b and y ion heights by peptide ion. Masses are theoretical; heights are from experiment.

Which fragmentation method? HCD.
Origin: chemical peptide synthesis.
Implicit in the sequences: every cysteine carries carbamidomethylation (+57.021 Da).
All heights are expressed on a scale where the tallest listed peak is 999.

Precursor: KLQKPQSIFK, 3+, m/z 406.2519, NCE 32
147.113 500 y_1
242.186 65 b_2
294.181 434 y_2
298.200 22 b_5 2+
360.208 174 y_6 2+
370.245 152 b_3
405.745 65 b_7 2+
407.265 65 y_3
424.255 152 y_7 2+
462.287 43 b_8 2+
488.285 43 y_8 2+
494.297 261 y_4
498.340 65 b_4
544.827 174 y_9 2+
622.356 87 y_5
719.409 999 y_6
723.451 22 b_6
810.483 22 b_7
847.504 282 y_7
923.567 22 b_8

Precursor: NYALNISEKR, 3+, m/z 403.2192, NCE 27
175.119 80 y_1
260.148 50 y_4 2+
278.114 90 b_2
303.214 150 y_2
316.690 90 y_5 2+
349.151 40 b_3
373.711 480 y_6 2+
430.253 999 y_7 2+
432.257 110 y_3
462.235 20 b_4
465.772 739 y_8 2+
519.289 559 y_4
547.304 130 y_9 2+
632.373 240 y_5
746.416 350 y_6
859.500 70 y_7

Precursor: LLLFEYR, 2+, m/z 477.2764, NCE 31
175.119 90 y_1
227.175 360 b_2
338.182 130 y_2
340.259 20 b_3
364.192 10 y_5 2+
467.225 150 y_3
614.293 480 y_4
727.377 999 y_5
840.461 150 y_6

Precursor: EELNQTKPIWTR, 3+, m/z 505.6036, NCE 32
175.119 90 y_1
259.092 60 b_2
276.167 60 y_2
336.695 140 y_5 2+
400.742 70 y_6 2+
451.266 30 y_7 2+
462.246 260 y_3
515.296 80 y_8 2+
572.317 390 y_9 2+
575.330 90 y_4
628.859 230 y_10 2+
672.383 999 y_5
693.380 40 y_11 2+
800.478 90 y_6
901.525 100 y_7
1029.584 20 y_8

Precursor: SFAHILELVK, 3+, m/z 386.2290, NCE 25
147.113 280 y_1
235.108 130 b_2
246.181 140 y_2
359.265 130 y_3
426.271 529 y_7 2+
443.204 120 b_4
461.790 999 y_8 2+
488.308 150 y_4
535.324 380 y_9 2+
556.288 80 b_5
601.392 290 y_5
669.372 40 b_6
714.476 420 y_6
798.414 60 b_7
851.535 20 y_7
911.499 20 b_8

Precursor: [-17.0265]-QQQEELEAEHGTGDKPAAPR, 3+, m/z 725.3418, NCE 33
175.119 80 y_1
240.098 959 b_2
256.153 180 y_5 2+
272.172 210 y_2
320.200 60 y_6 2+
343.209 110 y_3
368.156 819 b_3
406.225 40 y_8 2+
414.246 110 y_4
456.749 30 y_9 2+
485.259 170 y_10 2+
497.199 350 b_4
511.299 999 y_5
553.789 789 y_11 2+
618.310 180 y_12 2+
626.242 150 b_5
639.394 619 y_6
653.829 649 y_13 2+
718.350 739 y_14 2+
754.421 70 y_7
774.892 699 y_15 2+
811.442 140 y_8
839.413 619 y_16 2+
903.935 380 y_17 2+
912.490 200 y_9
967.964 70 y_18 2+
969.511 569 y_10
1106.570 180 y_11
1235.613 50 y_12
1306.650 40 y_13

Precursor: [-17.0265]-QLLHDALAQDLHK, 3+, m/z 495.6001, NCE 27
147.113 80 y_1
199.132 30 y_3 2+
256.645 30 y_4 2+
284.172 130 y_2
295.650 40 b_5 2+
320.674 100 y_5 2+
331.169 50 b_6 2+
356.193 250 y_6 2+
387.711 30 b_7 2+
397.256 110 y_3
412.735 50 y_7 2+
423.229 50 b_8 2+
448.253 20 y_8 2+
475.266 60 b_4
505.767 70 y_9 2+
512.283 370 y_4
574.296 160 y_10 2+
590.293 260 b_5
630.838 30 y_11 2+
640.341 370 y_5
661.330 999 b_6
669.844 40 b_12 2+
711.378 390 y_6
774.414 500 b_7
824.462 20 y_7
845.452 140 b_8
1088.537 30 b_10
1201.621 20 b_11

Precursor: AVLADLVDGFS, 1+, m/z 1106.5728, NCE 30
171.113 200 b_2
284.197 529 b_3
355.234 210 b_4
470.261 999 b_5
524.235 40 y_5
583.345 789 b_6
682.413 170 b_7
797.440 50 b_8
854.462 60 b_9

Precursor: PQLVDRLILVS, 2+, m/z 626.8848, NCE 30
106.050 20 y_1
205.118 230 y_2
226.119 669 b_2
318.202 30 y_3
339.203 240 b_3
355.203 40 b_6 2+
411.745 380 b_7 2+
438.271 60 b_4
468.287 839 b_8 2+
524.829 999 b_9 2+
553.298 30 b_5
574.364 210 b_10 2+
700.472 50 y_6
709.399 40 b_6
815.499 70 y_7
822.483 130 b_7
914.567 240 y_8
935.567 410 b_8
1027.651 480 y_9
1048.651 490 b_9
1155.710 110 y_10

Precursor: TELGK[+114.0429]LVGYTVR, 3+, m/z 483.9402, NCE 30
175.119 60 y_1
231.098 380 b_2
269.653 10 y_4 2+
274.187 30 y_2
344.182 30 b_3
347.698 20 y_6 2+
375.235 130 y_3
378.716 20 b_6 2+
525.309 50 y_8 2+
538.298 140 y_4
553.819 60 y_9 2+
595.320 999 y_5
610.362 80 y_10 2+
643.341 50 b_5
694.388 370 y_6
756.425 90 b_6
807.472 210 y_7
1106.632 20 y_9

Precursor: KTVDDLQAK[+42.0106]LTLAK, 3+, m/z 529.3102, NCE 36
147.113 380 y_1
218.150 370 y_2
230.150 40 b_2
329.218 120 b_3
331.234 280 y_3
358.239 50 y_6 2+
432.282 549 y_4
444.245 190 b_4
545.366 649 y_5
559.272 999 b_5
672.356 450 b_6
715.471 430 y_6
786.508 659 y_7
800.415 160 b_7
871.452 260 b_8
914.567 50 y_8
1041.557 50 b_9